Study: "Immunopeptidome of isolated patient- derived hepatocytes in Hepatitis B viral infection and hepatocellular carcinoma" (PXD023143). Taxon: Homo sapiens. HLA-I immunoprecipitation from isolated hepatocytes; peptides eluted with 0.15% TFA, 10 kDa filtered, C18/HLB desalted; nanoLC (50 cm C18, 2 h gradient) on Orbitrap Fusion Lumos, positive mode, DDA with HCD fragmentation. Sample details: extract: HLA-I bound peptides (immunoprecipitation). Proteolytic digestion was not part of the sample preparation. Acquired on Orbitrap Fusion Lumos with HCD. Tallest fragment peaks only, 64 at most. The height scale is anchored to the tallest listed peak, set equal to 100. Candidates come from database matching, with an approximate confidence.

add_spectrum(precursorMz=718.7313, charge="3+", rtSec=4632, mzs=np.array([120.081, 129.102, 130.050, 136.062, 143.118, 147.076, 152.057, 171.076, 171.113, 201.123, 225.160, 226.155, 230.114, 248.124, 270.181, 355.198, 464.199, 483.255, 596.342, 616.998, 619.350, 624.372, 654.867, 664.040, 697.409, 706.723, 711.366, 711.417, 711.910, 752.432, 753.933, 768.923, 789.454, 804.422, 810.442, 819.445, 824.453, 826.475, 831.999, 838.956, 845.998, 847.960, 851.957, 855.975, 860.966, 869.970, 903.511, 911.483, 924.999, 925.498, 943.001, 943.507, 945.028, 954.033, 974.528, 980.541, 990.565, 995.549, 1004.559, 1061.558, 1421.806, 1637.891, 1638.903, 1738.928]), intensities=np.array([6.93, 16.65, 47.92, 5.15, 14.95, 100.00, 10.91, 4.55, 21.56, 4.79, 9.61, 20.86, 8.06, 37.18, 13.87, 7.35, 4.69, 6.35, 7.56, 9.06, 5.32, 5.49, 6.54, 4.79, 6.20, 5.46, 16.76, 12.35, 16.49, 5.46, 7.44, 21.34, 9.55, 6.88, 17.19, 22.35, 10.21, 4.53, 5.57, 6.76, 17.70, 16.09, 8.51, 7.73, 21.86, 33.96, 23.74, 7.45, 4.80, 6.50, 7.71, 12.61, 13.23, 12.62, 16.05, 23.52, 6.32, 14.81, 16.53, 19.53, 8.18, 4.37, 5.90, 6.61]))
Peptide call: GLVPKEGALDLSGLRAIDTTQ (almost certain)
Mods: none
Formula: C93H160N26O32
Theoretical neutral mass: 2153.1692 Da
Protein's organism: Homo sapiens
Explained peaks: y1 +Q at 147.076, y2 +T at 248.124, y4 +DT at 464.199, y7 +RAI at 804.422, y9 +GL at 974.528, y10 +S at 1061.558, y18++ at 943.001, b2 +GL at 171.113, b3 +V at 270.181, b6 +PKE at 624.372, b8 +GA at 752.432, b10 +LD at 980.541, b15++ at 753.933, b16++ +A at 789.454, b17++ +I at 845.998, b18++ +D at 903.511, b19++ +T at 954.033, b20++ +T at 1004.559, y1-NH3 at 130.050, y2-H2O at 230.114, b19-H2O++ at 945.028, b20-H2O++ at 995.549, a2 at 143.118, internal LS at 201.123, internal PK at 226.155, internal PKE at 355.198, internal PKEGA at 483.255, internal PKEGAL at 596.342, y18++ iso1 at 943.507